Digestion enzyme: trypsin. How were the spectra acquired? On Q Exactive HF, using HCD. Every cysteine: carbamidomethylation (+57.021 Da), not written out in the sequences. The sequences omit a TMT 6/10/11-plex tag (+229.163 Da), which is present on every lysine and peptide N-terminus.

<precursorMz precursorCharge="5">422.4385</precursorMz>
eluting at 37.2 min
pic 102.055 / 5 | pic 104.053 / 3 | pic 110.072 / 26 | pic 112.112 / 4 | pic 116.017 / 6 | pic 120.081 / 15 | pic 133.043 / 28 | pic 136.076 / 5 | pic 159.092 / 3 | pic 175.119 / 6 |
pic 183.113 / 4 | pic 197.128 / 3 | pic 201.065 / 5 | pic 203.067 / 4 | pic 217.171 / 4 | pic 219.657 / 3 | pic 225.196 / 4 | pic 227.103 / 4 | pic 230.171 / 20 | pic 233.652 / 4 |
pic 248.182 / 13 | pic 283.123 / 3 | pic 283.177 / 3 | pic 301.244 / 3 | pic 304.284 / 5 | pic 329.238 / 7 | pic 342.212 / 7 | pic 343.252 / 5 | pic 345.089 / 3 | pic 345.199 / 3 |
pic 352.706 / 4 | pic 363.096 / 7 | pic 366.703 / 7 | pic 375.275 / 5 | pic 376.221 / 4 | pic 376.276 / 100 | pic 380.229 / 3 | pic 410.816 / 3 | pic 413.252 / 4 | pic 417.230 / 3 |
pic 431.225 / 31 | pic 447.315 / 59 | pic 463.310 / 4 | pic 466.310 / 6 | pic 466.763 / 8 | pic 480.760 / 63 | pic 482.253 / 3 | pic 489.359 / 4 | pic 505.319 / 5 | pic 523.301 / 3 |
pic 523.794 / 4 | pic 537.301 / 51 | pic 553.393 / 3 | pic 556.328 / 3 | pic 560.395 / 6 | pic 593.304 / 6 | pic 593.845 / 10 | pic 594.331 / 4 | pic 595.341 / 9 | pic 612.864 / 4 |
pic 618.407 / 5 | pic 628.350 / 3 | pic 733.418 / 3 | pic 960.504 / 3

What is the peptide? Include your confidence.
DHLHEVLLCSDLAK, probability 99%

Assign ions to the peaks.
376.28 -> y1; 447.32 -> y2; 560.40 -> y3; 345.20 -> b1; 482.25 -> b2; 595.34 -> b3; 366.70 -> b4++; 431.23 -> b5++; 960.50 -> b6; 480.76 -> b6++; 537.30 -> b7++; 593.85 -> b8++; 203.07 -> internal SD; 345.09 -> internal CSD-H2O; 363.10 -> internal CSD; 102.06 -> Imm-E; 110.07 -> Imm-H; 133.04 -> Imm-C(cam); 230.17 -> tag ion

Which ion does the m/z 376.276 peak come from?
At m/z 376.276: y1, corresponding to the last residue (K), charge 1+.

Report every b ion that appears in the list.
b1, b2, b3, b4, b5, b6, b7 and b8.

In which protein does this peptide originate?
MICOS complex subunit Mic25 (Chchd6, D4A7N1), residues 236 to 249; the same sequence is also encoded elsewhere (other genes: 1).

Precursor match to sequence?
m/z calculated: 422.4373. Resulting error: +2.8 ppm.